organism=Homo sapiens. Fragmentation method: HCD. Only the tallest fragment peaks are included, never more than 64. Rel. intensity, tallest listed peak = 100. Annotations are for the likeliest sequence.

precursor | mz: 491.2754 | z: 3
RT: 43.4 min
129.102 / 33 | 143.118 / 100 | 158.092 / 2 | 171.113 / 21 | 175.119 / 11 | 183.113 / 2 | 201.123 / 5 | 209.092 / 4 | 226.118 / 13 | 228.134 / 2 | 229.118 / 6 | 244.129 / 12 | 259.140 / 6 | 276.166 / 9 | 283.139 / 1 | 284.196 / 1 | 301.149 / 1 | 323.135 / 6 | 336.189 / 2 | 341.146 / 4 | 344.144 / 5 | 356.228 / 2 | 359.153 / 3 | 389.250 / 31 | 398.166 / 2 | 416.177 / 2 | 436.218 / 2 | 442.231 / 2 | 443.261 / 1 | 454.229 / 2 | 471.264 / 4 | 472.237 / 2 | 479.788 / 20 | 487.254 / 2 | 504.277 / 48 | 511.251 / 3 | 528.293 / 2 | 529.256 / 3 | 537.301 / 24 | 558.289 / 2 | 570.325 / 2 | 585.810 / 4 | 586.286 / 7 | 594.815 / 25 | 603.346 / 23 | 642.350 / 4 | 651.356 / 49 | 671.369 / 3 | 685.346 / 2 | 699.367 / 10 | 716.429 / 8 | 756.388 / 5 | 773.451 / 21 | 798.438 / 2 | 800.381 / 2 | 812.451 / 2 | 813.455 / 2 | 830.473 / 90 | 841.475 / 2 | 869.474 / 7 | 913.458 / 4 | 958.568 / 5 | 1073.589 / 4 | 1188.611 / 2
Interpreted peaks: 143.118 -> a2; 158.092 -> y1-NH3; 171.113 -> b2; 175.119 -> y1; 201.123 -> int LD-CO; 228.134 -> int GGL; 229.118 -> int LD; 244.129 -> y4-NH3^2; 259.140 -> y2-NH3; 276.166 -> y2; 284.196 -> b3; 301.149 -> int DKG; 344.144 -> int LDD; 356.228 -> int KGGL; 359.153 -> int DDK; 389.250 -> y3; 416.177 -> int DDKG; 472.237 -> int LDDK; 479.788 -> y9^2; 487.254 -> y4-NH3; 504.277 -> y4; 528.293 -> y10-H2O^2; 537.301 -> y10^2; 585.810 -> y11-H2O^2; 594.815 -> y11^2; 603.346 -> y5; 642.350 -> b6; 651.356 -> y12^2; 671.369 -> a7; 699.367 -> b7; 716.429 -> y6; 756.388 -> b8; 773.451 -> y7; 830.473 -> y8; 841.475 -> a9; 869.474 -> b9; 958.568 -> y9; 1073.589 -> y10; 1188.611 -> y11
Candidate: GILDDKGGLVDITR - firm, 99%
Calculated mass: 1470.8042 Da
Intensity explained: 84%
Bond coverage: 12 of 13
Protein's organism: Homo sapiens
Precursor neutral mass: 1470.804 Da
Order taken from the database: G1-I2